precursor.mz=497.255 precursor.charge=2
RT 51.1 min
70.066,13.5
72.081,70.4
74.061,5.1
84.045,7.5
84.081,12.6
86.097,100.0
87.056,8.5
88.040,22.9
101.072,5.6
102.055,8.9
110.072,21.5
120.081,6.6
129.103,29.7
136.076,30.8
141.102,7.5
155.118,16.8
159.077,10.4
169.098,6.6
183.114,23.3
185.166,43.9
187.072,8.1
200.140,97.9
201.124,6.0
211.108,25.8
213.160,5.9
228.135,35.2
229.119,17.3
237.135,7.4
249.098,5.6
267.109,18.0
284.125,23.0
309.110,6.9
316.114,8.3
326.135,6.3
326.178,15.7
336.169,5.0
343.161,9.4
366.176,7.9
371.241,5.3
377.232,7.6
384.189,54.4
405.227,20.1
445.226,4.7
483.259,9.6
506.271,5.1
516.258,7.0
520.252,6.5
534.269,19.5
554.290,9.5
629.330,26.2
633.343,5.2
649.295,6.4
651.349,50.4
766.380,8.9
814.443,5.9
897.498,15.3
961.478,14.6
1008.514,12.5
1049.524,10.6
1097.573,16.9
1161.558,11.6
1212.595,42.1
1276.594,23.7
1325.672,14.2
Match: NLDPAVHEV
Estimated confidence: 99%
Chemical formula: C43H68N12O15 | Calculated mass: 992.4927 Da | Cleavages seen: 5 of 8 | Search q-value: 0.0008 | Protein: GPN-loop GTPase 1 (GPN1, Q9HCN4) | Taxon: Homo sapiens | Precursor neutral mass: 992.495 Da
Peak assignments: 384.189 -> y3; 483.259 -> y4; 554.290 -> y5; 651.349 -> y6; 326.178 -> y6++; 766.380 -> y7; 228.135 -> b2; 343.161 -> b3; 229.119 -> y2-H2O; 366.176 -> y3-H2O; 633.343 -> y6-H2O; 211.108 -> b2-NH3; 326.135 -> b3-NH3; 87.056 -> a1; 200.140 -> a2; 141.102 -> internal PA-CO; 169.098 -> internal PA; 237.135 -> internal VH; 249.098 -> internal HE-H2O; 267.109 -> internal HE; 284.125 -> internal DPA; 405.227 -> internal PAVH; 534.269 -> internal PAVHE; 70.066 -> immonium P; 72.081 -> immonium V; 84.045 -> immonium E-H2O; 86.097 -> immonium L/I; 88.040 -> immonium D; 102.055 -> immonium E; 110.072 -> immonium H

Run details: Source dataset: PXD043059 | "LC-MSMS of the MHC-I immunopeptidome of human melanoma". Biological source: Homo sapiens. The study maps the MHC class I immunopeptidome of human melanoma to identify tumor antigens for immunotherapy. HLA class I-bound peptides were immunopurified and sequenced by LC-MS/MS, and the peptides were identified against sample-specific databases built from RNA-sequencing. The deposited runs come from several melanoma samples (cell lines or tumor tissues), each injected once or twice, with no treatment groups. Sample conditions: extract: MHC class I immunoprecipitated peptides. No protease digestion was performed before the peptides were measured. MS used: orbitrap.